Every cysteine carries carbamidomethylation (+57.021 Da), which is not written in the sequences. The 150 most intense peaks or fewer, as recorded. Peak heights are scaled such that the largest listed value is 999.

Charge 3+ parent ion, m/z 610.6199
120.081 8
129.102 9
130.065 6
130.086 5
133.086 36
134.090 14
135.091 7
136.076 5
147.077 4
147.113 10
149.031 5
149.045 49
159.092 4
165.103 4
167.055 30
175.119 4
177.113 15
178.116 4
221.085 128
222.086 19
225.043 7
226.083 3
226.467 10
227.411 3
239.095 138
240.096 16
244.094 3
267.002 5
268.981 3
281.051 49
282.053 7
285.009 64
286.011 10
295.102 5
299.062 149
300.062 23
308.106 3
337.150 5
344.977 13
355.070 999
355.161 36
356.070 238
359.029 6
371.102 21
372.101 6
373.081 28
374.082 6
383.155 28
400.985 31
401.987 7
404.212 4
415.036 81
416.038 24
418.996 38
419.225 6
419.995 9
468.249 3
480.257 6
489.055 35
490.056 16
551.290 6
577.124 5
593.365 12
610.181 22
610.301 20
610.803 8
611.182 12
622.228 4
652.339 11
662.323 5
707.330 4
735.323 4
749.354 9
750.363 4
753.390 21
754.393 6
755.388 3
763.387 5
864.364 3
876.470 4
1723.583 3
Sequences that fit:
1) FCGAEGIENVTTASAFR (60%)
Precursor neutral mass: 1828.838 Da
Annotated peaks: 120.08 (Imm-F), 175.12 (y1), 308.11 (b2), 480.26 (y4), 551.29 (y5), 622.23 (b6), 652.34 (y6), 735.32 (b7), 753.39 (y7), 754.39 (y7 iso1), 864.36 (b8)

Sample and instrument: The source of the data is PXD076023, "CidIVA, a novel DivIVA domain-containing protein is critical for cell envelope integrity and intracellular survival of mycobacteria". Recorded for this sample: organism: Mycobacterium smegmatis; material: cell lysate immunoprecipitate; treatment: anti-FLAG pull-down; time: 12 h growth. The proteins underwent trypsin digestion. Instrument: orbitrap (fragmentation by HCD).